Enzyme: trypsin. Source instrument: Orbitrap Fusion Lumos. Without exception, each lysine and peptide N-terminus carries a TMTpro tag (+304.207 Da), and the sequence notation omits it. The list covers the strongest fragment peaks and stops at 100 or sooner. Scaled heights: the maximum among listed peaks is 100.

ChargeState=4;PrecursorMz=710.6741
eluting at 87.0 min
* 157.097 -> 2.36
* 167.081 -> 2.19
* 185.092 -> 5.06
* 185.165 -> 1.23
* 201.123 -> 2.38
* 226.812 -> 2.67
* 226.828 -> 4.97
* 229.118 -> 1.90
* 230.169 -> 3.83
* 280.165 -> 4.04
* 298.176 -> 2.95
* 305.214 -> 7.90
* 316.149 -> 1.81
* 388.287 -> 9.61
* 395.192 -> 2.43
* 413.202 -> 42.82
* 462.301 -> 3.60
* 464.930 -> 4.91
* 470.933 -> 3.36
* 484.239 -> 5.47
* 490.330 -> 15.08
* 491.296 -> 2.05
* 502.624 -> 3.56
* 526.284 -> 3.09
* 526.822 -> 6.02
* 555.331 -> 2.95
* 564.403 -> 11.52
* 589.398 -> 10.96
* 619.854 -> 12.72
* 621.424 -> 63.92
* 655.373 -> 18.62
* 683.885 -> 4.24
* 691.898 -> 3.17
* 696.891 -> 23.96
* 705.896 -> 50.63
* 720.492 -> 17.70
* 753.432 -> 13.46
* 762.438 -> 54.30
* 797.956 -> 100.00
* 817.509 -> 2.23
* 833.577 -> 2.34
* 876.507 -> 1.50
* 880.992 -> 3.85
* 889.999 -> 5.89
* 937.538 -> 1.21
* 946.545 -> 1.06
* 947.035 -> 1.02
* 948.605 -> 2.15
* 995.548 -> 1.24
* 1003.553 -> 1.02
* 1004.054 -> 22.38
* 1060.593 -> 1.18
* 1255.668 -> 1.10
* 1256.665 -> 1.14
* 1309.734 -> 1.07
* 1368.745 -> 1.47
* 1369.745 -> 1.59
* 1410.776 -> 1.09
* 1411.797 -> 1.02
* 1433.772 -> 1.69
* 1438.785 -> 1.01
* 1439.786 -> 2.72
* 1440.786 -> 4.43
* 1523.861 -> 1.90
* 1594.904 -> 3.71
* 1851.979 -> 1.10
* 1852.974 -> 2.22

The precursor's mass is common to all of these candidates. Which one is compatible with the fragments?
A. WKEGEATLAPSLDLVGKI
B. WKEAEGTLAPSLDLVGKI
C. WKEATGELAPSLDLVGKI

Option: A; peptide: WKEGEATLAPSLDLVGKI. Matches (b and y ions) = 22 for A, 20 for B and 18 for C.

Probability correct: 0.99
Peak annotations:
157.097 int VG
167.081 int PS-18
185.092 int PS
201.123 int SL
229.118 int LD
280.165 int PSL-18
298.176 int PSL
305.214 intact tag
316.149 int SLD
413.202 int PSLD
462.301 b2^2+
490.330 int GK
491.296 b1
526.284 int PSLDL
526.822 b3^2+
555.331 b4^2+
564.403 y2
589.398 int VGK
619.854 b5^2+
621.424 y3
655.373 b6^2+
696.891 b7-18^2+
705.896 b7^2+
720.492 y4
753.432 b8-18^2+
762.438 b8^2+
797.956 b9^2+
833.577 y5
880.992 b11-18^2+
889.999 b11^2+
937.538 b12-18^2+
946.545 b12^2+
948.605 y6
995.548 b13-17^2+
1004.054 b13^2+
1060.593 b14^2+
1309.734 b6
1410.776 b7
1523.861 b8
1594.904 b9